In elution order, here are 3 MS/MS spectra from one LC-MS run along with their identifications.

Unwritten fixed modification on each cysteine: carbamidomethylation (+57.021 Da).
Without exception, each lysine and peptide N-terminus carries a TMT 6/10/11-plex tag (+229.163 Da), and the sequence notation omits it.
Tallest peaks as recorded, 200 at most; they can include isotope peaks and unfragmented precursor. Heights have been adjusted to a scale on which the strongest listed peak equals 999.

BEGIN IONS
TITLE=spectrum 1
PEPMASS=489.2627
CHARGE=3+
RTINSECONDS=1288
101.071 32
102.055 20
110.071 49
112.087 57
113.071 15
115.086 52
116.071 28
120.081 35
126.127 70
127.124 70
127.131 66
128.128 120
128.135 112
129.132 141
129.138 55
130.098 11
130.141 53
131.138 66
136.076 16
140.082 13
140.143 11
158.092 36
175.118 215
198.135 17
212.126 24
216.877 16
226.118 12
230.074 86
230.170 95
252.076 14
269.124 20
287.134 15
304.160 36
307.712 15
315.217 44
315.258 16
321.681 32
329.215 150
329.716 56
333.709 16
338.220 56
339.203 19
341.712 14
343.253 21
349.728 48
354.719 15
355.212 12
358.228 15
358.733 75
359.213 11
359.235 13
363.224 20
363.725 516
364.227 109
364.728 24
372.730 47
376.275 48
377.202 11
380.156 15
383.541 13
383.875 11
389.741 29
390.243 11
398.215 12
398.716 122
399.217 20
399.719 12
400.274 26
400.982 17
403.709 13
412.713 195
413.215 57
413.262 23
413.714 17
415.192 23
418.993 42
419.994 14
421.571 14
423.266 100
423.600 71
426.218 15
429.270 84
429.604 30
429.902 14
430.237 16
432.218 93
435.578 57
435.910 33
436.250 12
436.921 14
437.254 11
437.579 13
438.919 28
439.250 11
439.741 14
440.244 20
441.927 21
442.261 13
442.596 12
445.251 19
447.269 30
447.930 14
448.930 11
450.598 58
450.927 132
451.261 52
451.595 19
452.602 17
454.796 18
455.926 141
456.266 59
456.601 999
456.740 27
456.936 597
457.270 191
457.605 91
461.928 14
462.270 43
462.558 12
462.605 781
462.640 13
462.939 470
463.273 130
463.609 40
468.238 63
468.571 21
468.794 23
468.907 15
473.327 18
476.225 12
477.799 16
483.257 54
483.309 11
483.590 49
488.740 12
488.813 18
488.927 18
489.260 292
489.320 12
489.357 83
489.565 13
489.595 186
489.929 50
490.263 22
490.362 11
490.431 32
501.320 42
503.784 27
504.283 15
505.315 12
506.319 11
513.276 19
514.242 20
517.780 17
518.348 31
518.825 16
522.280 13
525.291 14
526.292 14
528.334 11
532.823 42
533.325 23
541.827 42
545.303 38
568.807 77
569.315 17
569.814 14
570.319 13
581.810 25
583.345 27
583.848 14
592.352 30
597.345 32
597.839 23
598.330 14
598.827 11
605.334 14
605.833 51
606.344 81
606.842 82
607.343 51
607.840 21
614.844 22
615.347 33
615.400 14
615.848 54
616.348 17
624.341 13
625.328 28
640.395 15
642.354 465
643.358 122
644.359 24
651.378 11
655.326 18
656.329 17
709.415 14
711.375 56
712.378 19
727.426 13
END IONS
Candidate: IGTRS[Phospho]PLQER
Confidence in the match: 0.99
Organism: Danio rerio
Ions assigned: 456.601 [precursor-H3PO4+++] | 456.936 [precursor-H3PO4+++ isotope] | 363.725 [b5-H3PO4++] | 642.354 [y5] | 489.260 [precursor+++] | 175.118 [y1] | 412.713 [b5++] | 457.270 [precursor-H3PO4+++ 2nd isotope] | 329.215 [b4++] | 129.132 [tag reporter] | 643.358 [y5 isotope] | 128.128 [tag reporter] | 128.135 [tag reporter] | 364.227 [b5-H3PO4++ isotope] | 230.170 [intact tag] | 432.218 [y3] | 457.605 [precursor-H3PO4+++ 3rd isotope] | 126.127 [tag reporter] | 127.124 [tag reporter] | 127.131 [tag reporter] | 131.138 [tag reporter] | 413.215 [b5++ isotope] | 112.087 [imm R-NH3] | 329.716 [b4++ isotope] | 711.375 [y6-H3PO4] | 129.138 [tag reporter] | 483.257 [precursor-H2O+++] | 130.141 [tag reporter] | 483.590 [precursor-H2O+++ isotope] | 501.320 [b3] | 532.823 [b8-H3PO4++] | 545.303 [y4] | 304.160 [y2] | 158.092 [y1-NH3] | 101.071 [imm Q] | 597.345 [b9-H3PO4++] | 321.681 [y5++] | 625.328 [y5-NH3] | 400.274 [b2] | 581.810 [b8++] | 364.728 [b5-H3PO4++ 2nd isotope] | 644.359 [y5 2nd isotope] | 533.325 [b8-H3PO4++ isotope] | 415.192 [y3-NH3] | 468.794 [b7-H3PO4++] | 343.253 [b1] | 102.055 [imm E] | 513.276 [y9-H3PO4++] | 339.203 [int(PLQ)] | 712.378 [y6-H3PO4 isotope] | 473.327 [a3] | 517.780 [b7++] | 413.714 [b5++ 2nd isotope] | 315.258 [a1] | 287.134 [y2-NH3] | 640.395 [b4-NH3] | 403.709 [b5-H2O++] | 624.341 [y5-H2O] | 483.309 [b3-H2O]

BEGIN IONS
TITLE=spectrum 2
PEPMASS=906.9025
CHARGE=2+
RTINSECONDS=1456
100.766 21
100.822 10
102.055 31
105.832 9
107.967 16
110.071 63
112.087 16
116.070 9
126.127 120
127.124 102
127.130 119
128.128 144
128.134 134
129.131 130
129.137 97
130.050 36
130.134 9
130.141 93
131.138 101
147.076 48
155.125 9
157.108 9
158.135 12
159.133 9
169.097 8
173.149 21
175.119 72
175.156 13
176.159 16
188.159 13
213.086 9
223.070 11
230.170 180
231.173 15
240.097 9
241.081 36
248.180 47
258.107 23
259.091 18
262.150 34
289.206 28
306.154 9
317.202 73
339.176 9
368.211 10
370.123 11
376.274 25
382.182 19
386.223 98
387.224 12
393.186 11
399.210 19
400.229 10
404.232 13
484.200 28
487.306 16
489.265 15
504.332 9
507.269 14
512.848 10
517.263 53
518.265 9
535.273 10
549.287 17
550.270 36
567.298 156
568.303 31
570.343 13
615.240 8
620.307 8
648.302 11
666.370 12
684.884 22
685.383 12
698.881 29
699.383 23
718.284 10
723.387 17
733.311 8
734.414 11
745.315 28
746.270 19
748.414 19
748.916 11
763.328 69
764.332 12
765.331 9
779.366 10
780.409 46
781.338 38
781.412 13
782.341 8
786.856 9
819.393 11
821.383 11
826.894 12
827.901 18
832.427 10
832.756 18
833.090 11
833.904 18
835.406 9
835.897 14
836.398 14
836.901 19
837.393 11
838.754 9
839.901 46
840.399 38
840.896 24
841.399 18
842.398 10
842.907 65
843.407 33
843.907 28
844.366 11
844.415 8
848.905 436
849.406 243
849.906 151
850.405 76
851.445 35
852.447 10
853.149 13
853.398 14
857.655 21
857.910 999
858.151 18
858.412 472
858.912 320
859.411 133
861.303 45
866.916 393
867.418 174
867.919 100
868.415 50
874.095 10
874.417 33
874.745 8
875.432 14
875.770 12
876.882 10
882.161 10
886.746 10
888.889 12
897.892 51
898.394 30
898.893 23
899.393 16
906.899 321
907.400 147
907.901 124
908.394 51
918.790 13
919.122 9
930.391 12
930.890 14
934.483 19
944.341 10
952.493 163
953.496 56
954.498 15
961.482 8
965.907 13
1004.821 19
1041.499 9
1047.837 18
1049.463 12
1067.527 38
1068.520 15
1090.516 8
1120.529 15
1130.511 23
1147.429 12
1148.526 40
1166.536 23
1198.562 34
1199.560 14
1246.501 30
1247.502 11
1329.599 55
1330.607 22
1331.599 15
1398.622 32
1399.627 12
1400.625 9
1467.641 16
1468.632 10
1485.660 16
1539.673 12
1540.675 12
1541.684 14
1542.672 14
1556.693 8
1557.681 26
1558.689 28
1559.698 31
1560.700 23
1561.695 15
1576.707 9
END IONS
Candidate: SS[Phospho]MMDTAGGVPAHSR
Confidence in the match: 0.98
Organism: Danio rerio
Ions assigned: 857.910 [precursor-H3PO4++] | 858.412 [precursor-H3PO4++ isotope] | 906.899 [precursor++] | 858.912 [precursor-H3PO4++ 2nd isotope] | 230.170 [intact tag] | 952.493 [y10] | 567.298 [y5] | 907.400 [precursor++ isotope] | 128.128 [tag reporter] | 128.134 [tag reporter] | 859.411 [precursor-H3PO4++ 3rd isotope] | 129.131 [tag reporter] | 907.901 [precursor++ 2nd isotope] | 126.127 [tag reporter] | 127.130 [tag reporter] | 127.124 [tag reporter] | 131.138 [tag reporter] | 386.223 [b2-H3PO4] | 129.137 [tag reporter] | 130.141 [tag reporter] | 317.202 [b1] | 175.119 [y1] | 763.328 [b5-H3PO4] | 110.071 [imm H] | 953.496 [y10 isotope] | 1329.599 [y13] | 517.263 [b3-H3PO4] | 897.892 [precursor-H2O++] | 780.409 [y8] | 861.303 [b5] | 1148.526 [b10-H3PO4] | 1067.527 [y11] | 550.270 [y5-NH3] | 851.445 [y9] | 1198.562 [y12] | 262.150 [y2] | 1398.622 [y14-H3PO4] | 568.303 [y5 isotope] | 1246.501 [b10] | 898.394 [precursor-H2O++ isotope] | 484.200 [b2] | 289.206 [a1] | 898.893 [precursor-H2O++ 2nd isotope] | 1330.607 [y13 isotope] | 399.210 [y3] | 382.182 [y3-NH3] | 934.483 [y10-H2O] | 549.287 [y5-H2O] | 723.387 [y7] | 112.087 [imm R-NH3] | 899.393 [precursor-H2O++ 3rd isotope] | 954.498 [y10 2nd isotope] | 1331.599 [y13 2nd isotope] | 231.173 [intact tag isotope] | 1199.560 [y12 isotope] | 781.412 [y8 isotope] | 1147.429 [b9] | 1049.463 [b9-H3PO4] | 1399.627 [y14-H3PO4 isotope] | 764.332 [b5-H3PO4 isotope] | 387.224 [b2-H3PO4 isotope] | 666.370 [y6] | 648.302 [b4-H3PO4] | 1247.502 [b10 isotope] | 393.186 [int(PAHS)] | 944.341 [b6-H2O] | 852.447 [y9 isotope] | 518.265 [b3-H3PO4 isotope] | 306.154 [int(PAH)] | 1400.625 [y14-H3PO4 2nd isotope] | 765.331 [b5-H3PO4 2nd isotope] | 157.108 [y1-H2O] | 130.134 [tag reporter] | 169.097 [int(PA)] | 615.240 [b3]

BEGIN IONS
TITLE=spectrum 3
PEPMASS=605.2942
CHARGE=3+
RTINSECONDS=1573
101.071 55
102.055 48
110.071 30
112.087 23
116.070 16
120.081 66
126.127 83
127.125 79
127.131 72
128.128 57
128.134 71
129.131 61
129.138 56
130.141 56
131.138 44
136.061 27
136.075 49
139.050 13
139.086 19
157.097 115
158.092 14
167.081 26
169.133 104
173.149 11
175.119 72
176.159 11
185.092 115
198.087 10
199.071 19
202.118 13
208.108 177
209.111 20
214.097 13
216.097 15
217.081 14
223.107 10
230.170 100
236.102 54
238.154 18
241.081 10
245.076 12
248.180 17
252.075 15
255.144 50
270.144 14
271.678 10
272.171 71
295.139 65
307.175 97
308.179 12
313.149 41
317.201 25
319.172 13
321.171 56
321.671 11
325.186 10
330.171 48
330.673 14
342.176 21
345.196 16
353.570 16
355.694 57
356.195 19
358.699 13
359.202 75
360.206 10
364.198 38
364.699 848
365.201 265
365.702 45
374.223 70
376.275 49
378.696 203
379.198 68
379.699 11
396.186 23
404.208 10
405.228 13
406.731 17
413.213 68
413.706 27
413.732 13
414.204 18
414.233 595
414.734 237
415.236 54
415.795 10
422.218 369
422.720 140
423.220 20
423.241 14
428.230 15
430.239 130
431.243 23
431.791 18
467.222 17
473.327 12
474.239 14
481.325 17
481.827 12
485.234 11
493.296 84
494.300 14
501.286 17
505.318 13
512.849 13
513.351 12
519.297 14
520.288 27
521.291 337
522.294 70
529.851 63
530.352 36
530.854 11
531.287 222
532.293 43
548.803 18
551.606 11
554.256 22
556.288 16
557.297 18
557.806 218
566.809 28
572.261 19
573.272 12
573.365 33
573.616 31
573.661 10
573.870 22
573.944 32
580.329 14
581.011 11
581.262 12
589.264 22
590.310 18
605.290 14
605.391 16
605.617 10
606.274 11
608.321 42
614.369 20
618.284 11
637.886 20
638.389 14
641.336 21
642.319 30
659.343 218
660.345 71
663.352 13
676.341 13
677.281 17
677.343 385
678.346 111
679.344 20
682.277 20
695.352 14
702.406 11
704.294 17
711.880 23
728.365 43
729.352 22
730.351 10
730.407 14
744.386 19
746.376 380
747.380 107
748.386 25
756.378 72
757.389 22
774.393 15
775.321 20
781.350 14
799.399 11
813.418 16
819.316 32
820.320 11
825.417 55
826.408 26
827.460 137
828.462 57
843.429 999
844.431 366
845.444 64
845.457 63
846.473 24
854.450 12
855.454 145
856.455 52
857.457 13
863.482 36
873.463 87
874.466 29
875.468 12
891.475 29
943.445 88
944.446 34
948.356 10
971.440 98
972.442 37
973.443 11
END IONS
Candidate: SGFSS[Phospho]PVPSQTASPR
Confidence in the match: 0.98
Organism: Danio rerio
Ions assigned: 843.429 [y8] | 677.343 [b5-H3PO4] | 746.376 [y7] | 422.218 [y8++] | 844.431 [y8 isotope] | 521.291 [b3] | 531.287 [y5] | 659.343 [y6] | 422.720 [y8++ isotope] | 430.239 [y4] | 157.097 [int(PS-CO)] | 185.092 [int(PS)] | 678.346 [b5-H3PO4 isotope] | 747.380 [y7 isotope] | 230.170 [intact tag] | 971.440 [b7] | 943.445 [a7] | 873.463 [b7-H3PO4] | 493.296 [a3] | 126.127 [tag reporter] | 127.125 [tag reporter] | 359.202 [y3] | 175.119 [y1] | 127.131 [tag reporter] | 660.345 [y6 isotope] | 128.134 [tag reporter] | 272.171 [y2] | 522.294 [b3 isotope] | 374.223 [b2] | 413.213 [y4-NH3] | 120.081 [imm F] | 295.139 [int(PSQ-H2O)] | 129.131 [tag reporter] | 128.128 [tag reporter] | 130.141 [tag reporter] | 129.138 [tag reporter] | 321.171 [y6-H2O++] | 101.071 [imm Q] | 825.417 [y8-H2O] | 255.144 [y2-NH3] | 131.138 [tag reporter] | 728.365 [y7-H2O] | 532.293 [y5 isotope] | 608.321 [b4] | 313.149 [int(PSQ)] | 972.442 [b7 isotope] | 944.446 [a7 isotope] | 642.319 [y6-NH3] | 874.466 [b7-H3PO4 isotope] | 413.706 [y8-NH3++] | 826.408 [y8-NH3] | 167.081 [int(PS-H2O)] | 748.386 [y7 2nd isotope] | 317.201 [b1] | 431.243 [y4 isotope] | 112.087 [imm R-NH3] | 729.352 [y7-NH3] | 342.176 [y3-NH3] | 641.336 [y6-H2O] | 423.220 [y8++ 2nd isotope] | 775.321 [b5] | 679.344 [b5-H3PO4 2nd isotope] | 572.261 [int(PSQTAS)] | 590.310 [b4-H2O] | 414.204 [y8-NH3++ isotope] | 774.393 [b6-H3PO4] | 216.097 [int(SQ)] | 580.329 [a4] | 494.300 [a3 isotope] | 158.092 [y1-NH3] | 605.290 [precursor+++] | 875.468 [b7-H3PO4 2nd isotope] | 485.234 [int(PSQTA)] | 321.671 [y6-H2O++ isotope] | 973.443 [b7 2nd isotope] | 730.351 [y7-NH3 isotope] | 198.087 [int(SQ-H2O)] | 360.206 [y3 isotope]

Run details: The biological material was derived from Danio rerio. Sample details: material: liver; extract: IMAC phosphopeptide enrichment; tmt mix: wild type and elovl6 knockout livers. The protein sample was treated with trypsin for digestion. These are HCD spectra acquired on Q Exactive Plus.